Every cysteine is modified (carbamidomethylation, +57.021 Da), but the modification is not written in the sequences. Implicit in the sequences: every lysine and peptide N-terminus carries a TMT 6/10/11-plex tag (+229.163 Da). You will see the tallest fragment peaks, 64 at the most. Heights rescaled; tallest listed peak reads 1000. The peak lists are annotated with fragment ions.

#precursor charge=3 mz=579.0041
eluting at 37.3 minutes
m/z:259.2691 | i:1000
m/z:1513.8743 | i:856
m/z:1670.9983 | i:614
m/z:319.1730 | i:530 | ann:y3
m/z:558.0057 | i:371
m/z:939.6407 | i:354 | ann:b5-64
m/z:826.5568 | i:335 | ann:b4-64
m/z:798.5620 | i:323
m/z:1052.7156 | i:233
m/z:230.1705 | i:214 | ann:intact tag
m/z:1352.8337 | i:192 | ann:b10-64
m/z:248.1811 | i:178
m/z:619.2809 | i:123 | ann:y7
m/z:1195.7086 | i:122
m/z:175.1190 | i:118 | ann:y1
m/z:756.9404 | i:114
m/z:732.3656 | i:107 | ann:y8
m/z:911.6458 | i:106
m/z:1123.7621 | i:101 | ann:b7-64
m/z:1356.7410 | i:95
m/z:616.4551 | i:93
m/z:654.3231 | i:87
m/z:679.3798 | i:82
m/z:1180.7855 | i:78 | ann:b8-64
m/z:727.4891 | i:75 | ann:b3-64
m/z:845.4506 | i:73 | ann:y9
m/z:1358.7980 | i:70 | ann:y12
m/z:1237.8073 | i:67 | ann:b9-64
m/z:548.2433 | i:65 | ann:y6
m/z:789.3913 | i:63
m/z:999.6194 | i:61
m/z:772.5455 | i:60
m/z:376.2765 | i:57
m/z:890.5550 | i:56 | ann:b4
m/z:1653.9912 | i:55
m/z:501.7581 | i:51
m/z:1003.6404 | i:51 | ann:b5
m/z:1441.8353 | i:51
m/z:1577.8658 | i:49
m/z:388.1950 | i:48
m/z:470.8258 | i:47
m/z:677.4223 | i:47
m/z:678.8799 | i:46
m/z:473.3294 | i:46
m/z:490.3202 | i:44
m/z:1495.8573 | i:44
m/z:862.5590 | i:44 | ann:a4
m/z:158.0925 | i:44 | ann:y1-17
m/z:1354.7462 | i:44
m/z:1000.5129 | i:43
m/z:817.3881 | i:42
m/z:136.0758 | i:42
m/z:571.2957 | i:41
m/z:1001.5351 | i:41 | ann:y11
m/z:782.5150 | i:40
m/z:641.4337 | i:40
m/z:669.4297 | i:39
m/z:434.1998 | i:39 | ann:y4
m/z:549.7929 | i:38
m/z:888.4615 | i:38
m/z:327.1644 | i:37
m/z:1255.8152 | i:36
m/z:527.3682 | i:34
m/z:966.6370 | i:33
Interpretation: M[Oxidation]KGVILAGGN[Deamidated]GSR - secure, 99%
Monoisotopic mass: 1733.9864 Da | Error: +2.4 ppm | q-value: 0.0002 | Taxon: Bacillus subtilis | Measured neutral mass: 1733.990 Da | Order taken from the database: G3-V4, G11-S12

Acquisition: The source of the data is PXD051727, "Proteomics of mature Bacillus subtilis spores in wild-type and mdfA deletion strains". The sample was obtained from Bacillus subtilis PY79. Recorded for this sample: strain: PY79; material: mature spores; extract: high pH reversed-phase peptide fraction; fraction: 6. Cleaved with trypsin. The instrument was Orbitrap Fusion.